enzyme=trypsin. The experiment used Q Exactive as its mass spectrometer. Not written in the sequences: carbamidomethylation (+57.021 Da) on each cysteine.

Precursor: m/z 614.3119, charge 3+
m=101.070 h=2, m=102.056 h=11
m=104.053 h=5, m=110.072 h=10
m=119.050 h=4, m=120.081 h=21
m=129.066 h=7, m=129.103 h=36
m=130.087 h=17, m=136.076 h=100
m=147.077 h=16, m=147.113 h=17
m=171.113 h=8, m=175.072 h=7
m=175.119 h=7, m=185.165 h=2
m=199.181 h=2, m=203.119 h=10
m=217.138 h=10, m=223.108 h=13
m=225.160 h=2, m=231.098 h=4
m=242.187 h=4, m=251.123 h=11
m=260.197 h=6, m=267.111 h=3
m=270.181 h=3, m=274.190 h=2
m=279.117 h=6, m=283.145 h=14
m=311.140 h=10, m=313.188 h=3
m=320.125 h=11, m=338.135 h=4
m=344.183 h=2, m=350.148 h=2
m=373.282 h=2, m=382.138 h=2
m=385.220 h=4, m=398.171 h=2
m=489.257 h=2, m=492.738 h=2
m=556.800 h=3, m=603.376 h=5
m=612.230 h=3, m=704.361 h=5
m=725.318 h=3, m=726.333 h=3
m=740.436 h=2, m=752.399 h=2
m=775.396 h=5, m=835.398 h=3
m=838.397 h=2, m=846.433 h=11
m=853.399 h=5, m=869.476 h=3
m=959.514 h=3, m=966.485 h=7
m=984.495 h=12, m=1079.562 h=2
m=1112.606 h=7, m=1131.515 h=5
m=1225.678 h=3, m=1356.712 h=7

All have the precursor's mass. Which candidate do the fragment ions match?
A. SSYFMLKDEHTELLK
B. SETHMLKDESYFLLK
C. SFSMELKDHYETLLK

A

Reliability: very high, 99%
Ions assigned:
- immonium E, 102.056
- immonium M, 104.053
- immonium H, 110.072
- immonium F, 120.081
- y1-H2O, 129.103
- y1-NH3, 130.087
- immonium Y, 136.076
- a2, 147.077
- y1, 147.113
- b2, 175.072
- internal-TE, 231.098
- y2-H2O, 242.187
- internal-FM-CO, 251.123
- y2, 260.197
- internal-EH, 267.111
- internal-FM, 279.117
- internal-YF-CO, 283.145
- internal-YF, 311.140
- b3-H2O, 320.125
- b3, 338.135
- internal-TEL, 344.183
- y3, 373.282
- internal-DEH, 382.138
- internal-SYF, 398.171
- y9²⁺, 556.800
- y5, 603.376
- y6, 740.436
- y12²⁺, 752.399
- y7, 869.476
- y8-H2O, 966.485
- y8, 984.495
- y9, 1112.606
- y10, 1225.678
- y11, 1356.712
Likely co-fragmented peptide: VAVIAAAISEER (2+), giving b2 171.113, y1 175.119, b3 270.181, y6 704.361, y7 775.396, y8 846.433, y9 959.514